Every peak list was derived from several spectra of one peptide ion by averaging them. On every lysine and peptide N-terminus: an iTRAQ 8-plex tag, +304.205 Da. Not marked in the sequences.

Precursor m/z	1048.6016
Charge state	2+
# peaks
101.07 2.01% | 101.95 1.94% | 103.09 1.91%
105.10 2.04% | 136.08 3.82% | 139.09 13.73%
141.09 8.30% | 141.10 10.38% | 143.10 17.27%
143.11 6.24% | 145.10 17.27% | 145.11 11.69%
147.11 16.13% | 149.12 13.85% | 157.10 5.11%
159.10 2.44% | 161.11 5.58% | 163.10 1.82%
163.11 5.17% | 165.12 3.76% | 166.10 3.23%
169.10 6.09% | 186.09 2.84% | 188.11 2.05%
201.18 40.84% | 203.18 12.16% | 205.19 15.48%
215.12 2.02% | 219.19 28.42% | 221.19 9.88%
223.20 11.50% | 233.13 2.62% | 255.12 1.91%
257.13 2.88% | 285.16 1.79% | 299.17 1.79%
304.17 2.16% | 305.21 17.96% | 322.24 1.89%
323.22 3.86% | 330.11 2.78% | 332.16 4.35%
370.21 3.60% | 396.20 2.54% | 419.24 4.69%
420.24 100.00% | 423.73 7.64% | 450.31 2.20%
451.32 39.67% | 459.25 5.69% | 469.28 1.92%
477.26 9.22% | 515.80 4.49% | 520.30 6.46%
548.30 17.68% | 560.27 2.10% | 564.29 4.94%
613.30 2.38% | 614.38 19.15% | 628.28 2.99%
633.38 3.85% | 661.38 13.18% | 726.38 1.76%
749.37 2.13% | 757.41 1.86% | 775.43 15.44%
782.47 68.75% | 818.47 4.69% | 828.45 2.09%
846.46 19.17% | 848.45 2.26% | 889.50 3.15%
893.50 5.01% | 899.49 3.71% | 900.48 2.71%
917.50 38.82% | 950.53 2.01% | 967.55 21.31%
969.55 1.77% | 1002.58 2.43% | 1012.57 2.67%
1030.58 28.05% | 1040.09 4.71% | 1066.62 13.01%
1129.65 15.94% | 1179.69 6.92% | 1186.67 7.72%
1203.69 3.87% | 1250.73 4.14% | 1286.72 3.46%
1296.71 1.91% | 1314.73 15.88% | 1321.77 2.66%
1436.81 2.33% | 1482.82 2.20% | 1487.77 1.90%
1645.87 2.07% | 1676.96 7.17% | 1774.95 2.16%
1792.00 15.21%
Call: N[+0.9840]GALNAAIVGQPAYK
Posterior probability: 99%
Also possible: none
Molecular formula: C80[13C]14H154N24[15N]2O27
Calculated mass: 2095.1887 Da
Matched intensity: 63%
Bond coverage: 13 of 14
Residues the ladder does not order: P12-A13
Peak identities:
| m/z | ion |
|---|---|
| 451.32 | y1 +K |
| 614.38 | y2 +Y |
| 782.47 | y4 +PA |
| 967.55 | y6 +GQ |
| 1066.62 | y7 +V |
| 1179.69 | y8 +I |
| 1250.73 | y9 +A |
| 1321.77 | y10 +A |
| 1676.96 | y14 |
| 420.24 | b1 +N[+0.9840] |
| 477.26 | b2 +G |
| 548.30 | b3 +A |
| 661.38 | b4 +L |
| 775.43 | b5 +N |
| 846.46 | b6 +A |
| 917.50 | b7 +A |
| 1030.58 | b8 +I |
| 1129.65 | b9 +V |
| 1186.67 | b10 +G |
| 1314.73 | b11 +Q |
| 1482.82 | b13 +PA |
| 893.50 | y5-NH3 |
| 950.53 | y6-NH3 |
| 459.25 | b2-H2O |
| 828.45 | b6-H2O |
| 899.49 | b7-H2O |
| 900.48 | b7-NH3 |
| 1012.57 | b8-H2O |
| 1296.71 | b11-H2O |
| 520.30 | a3 |
| 633.38 | a4 |
| 818.47 | a6 |
| 889.50 | a7 |
| 1002.58 | a8 |
| 1286.72 | a11 |
| 1040.09 | p-NH3(2+) |
| 141.10 | PA-CO internal |
| 157.10 | VG internal |
| 169.10 | PA internal |
| 186.09 | NA internal |
| 257.13 | NAA internal |
| 285.16 | VGQ internal |
| 299.17 | ALN internal |
| 332.16 | PAY internal |
| 370.21 | ALNA internal |
| 101.07 | imm(Q) |
| 136.08 | imm(Y) |
| 305.21 | cleaved tag |

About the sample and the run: Species of origin: Escherichia coli. MS2 fragmentation method: HCD.